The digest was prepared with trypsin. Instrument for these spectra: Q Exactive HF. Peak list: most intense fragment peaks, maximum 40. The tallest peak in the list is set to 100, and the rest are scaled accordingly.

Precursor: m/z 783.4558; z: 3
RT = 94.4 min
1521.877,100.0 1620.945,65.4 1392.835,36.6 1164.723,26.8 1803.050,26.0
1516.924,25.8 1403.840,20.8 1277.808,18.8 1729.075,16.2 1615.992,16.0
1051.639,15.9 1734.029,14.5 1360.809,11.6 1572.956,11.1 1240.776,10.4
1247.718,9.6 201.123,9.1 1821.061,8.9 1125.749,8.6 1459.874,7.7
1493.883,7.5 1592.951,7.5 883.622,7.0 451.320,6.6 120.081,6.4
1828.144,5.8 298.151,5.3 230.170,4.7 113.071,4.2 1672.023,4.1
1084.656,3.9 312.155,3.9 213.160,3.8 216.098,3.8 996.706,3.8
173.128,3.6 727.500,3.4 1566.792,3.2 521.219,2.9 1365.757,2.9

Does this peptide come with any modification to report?
Yes, the peptide bears a TMTpro tag on K15 and a TMTpro tag on K16.

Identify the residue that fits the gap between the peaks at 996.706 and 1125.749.
The gap equals 129.043 and corresponds to glutamate (E), which has a residue mass of 129.043.

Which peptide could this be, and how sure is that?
{"GMGGAFVLVLYDEIK(+304.21)K(+304.21)": "99%"}

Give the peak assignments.
120.081: imm. F; 451.320: y1; 521.219: b6; 883.622: y2; 996.706: y3; 1125.749: y4; 1240.776: y5; 1403.840: y6; 1516.924: y7; 1615.992: y8; 1729.075: y9; 1828.144: y10

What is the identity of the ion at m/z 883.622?
The peak at m/z 883.622 is the ion y2, which here means the last 2 residues (KK), charge 1+.

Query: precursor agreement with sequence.
The deviation from the calculated m/z of 783.4563 is -0.6 ppm.

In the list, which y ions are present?
y1, y2, y3, y4, y5, y6, y7, y8, y9 and y10.